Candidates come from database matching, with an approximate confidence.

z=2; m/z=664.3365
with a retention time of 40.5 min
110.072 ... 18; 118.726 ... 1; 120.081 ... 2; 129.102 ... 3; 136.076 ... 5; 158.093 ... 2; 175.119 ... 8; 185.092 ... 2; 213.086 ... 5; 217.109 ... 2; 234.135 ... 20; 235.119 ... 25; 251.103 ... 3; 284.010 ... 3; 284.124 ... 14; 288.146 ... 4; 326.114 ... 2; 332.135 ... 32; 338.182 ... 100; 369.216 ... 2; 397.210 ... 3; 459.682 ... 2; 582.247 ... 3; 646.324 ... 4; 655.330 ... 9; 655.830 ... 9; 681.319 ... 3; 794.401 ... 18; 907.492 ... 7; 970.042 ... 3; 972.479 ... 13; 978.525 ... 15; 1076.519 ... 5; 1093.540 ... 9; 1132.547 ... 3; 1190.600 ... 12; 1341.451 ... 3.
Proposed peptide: HPDAILVEDYR - firm
Modifications: none | Share of listed intensity explained: 86% | Bonds covered: 9 of 10 | Neutral mass: 1326.658 Da | Order not fixed by the main ion series: E8-D9
Interpreted peaks:
y1: 175.119
y2: 338.182
y4: 582.247
y5: 681.319
y6: 794.401
y7: 907.492
y8: 978.525
y9: 1093.540
y10: 1190.600
b2: 235.119
y1-NH3: 158.093
y9-NH3: 1076.519
b2-H2O: 217.109
b3-H2O: 332.135
b9-H2O: 972.479
precursor-H2O++: 655.330
precursor-NH3++: 655.830
internal PD-CO: 185.092
internal PD: 213.086
internal PDA: 284.124
internal PDAI: 397.210
immonium H: 110.072
immonium Y: 136.076

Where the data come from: Organism(s): Homo sapiens. Frag. method: HCD.